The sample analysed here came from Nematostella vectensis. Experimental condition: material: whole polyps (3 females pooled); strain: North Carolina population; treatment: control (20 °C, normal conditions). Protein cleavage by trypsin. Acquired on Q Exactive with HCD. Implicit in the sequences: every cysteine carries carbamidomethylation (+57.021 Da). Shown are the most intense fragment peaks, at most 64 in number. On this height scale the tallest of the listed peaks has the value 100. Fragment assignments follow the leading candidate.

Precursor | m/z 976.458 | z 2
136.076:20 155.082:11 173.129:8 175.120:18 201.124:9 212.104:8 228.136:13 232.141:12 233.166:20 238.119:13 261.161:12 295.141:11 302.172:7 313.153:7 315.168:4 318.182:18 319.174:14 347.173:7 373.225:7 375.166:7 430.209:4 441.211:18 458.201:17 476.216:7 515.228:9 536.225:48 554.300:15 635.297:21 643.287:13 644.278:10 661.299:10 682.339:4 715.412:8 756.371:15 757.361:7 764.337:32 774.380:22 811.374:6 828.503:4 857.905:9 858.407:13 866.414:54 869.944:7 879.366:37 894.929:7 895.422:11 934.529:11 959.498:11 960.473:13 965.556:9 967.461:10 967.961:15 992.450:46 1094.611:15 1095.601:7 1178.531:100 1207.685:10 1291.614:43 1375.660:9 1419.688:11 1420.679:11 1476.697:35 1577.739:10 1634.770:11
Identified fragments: {"136.08": "immonium Y", "155.08": "GP internal", "175.12": "y1", "212.10": "GPG internal", "232.14": "y2", "313.15": "GPGT internal", "319.17": "y3", "347.17": "a4", "375.17": "b4", "441.21": "PGTGQ internal", "458.20": "b5-H2O", "476.22": "b5", "515.23": "b6-H2O", "536.23": "y5", "635.30": "y6", "643.29": "b7-H2O", "661.30": "b7", "756.37": "b8-H2O", "757.36": "b8-NH3", "764.34": "y7", "774.38": "b8", "857.91": "y16-NH3++", "858.41": "y16-NH3++ isotope", "866.41": "y16++", "879.37": "y8", "894.93": "y17++", "967.46": "prec-H2O++", "967.96": "prec-H2O++ isotope", "992.45": "y9", "1178.53": "y10", "1291.61": "y11", "1419.69": "y12", "1476.70": "y13", "1577.74": "y14", "1634.77": "y15"}
Proposed sequence: YGPGTGQIWLDEVGCSGR
Estimated confidence: 0.99
Elemental formula: C84H126N24O28S | Calculated monoisotopic mass: 1950.8894 Da | Intensity explained: 71% | Backbone bonds with an ion: 16 of 17 | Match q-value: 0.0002 | Protein's organism: Nematostella vectensis